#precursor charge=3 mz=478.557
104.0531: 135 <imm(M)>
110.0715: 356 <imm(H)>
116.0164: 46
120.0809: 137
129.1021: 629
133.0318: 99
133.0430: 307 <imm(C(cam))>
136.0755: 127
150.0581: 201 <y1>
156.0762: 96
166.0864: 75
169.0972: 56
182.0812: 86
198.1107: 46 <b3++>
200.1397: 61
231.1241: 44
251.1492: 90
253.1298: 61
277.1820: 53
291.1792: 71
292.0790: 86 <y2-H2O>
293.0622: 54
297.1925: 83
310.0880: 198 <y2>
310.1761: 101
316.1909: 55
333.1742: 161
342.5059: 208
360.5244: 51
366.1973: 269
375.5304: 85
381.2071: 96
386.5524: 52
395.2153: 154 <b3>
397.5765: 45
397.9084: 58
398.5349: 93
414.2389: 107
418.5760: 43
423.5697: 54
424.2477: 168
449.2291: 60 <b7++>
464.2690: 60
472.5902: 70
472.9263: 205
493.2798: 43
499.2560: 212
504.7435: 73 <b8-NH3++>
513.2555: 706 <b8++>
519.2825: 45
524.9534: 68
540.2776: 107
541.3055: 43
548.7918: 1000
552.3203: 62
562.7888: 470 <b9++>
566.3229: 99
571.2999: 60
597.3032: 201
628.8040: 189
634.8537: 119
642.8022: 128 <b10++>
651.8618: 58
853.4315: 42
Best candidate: RTHVSRC(+57.02)QVC(+57.02)M
Conf.: 75%
Other candidates: HTRVSRC(+57.02)QVC(+57.02)M [25%]
More than one sequence is compatible with the scan.

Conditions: Source species: Homo sapiens. Sample details: material: prefrontal cortex, sarkosyl-insoluble filament extract; clinical group: FTLD-TDP type C; extract: sarkosyl-insoluble, chymotrypsin digest; fraction: 4. Digest: chymotrypsin. Which instrument and fragmentation? Q Exactive Plus and HCD.